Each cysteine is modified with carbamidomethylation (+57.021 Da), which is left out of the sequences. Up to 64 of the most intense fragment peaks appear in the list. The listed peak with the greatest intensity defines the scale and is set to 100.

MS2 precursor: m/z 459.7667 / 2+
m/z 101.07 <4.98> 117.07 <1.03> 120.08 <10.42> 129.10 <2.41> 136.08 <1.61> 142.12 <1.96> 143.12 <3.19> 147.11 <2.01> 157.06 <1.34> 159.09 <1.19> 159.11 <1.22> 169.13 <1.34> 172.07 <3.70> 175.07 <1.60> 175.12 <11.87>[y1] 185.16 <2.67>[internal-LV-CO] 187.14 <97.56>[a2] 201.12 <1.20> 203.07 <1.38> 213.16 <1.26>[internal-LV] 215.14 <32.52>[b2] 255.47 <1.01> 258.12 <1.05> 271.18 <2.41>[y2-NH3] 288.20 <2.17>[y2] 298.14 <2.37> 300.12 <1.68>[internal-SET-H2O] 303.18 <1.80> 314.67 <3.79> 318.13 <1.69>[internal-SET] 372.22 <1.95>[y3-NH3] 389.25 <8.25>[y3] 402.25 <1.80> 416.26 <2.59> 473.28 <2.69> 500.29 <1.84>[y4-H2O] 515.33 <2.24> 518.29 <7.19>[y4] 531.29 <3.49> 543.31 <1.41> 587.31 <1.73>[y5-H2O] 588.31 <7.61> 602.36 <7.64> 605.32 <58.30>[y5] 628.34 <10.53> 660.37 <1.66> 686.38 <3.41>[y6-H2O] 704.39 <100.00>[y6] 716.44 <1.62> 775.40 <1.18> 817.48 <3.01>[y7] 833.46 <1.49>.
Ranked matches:
1) TLVSETIR: high
Bonds covered: 7 of 7
Observed mass: 917.519 Da
Residues the ladder does not order: none

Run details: Digested with trypsin. Which instrument? Orbitrap Fusion Lumos.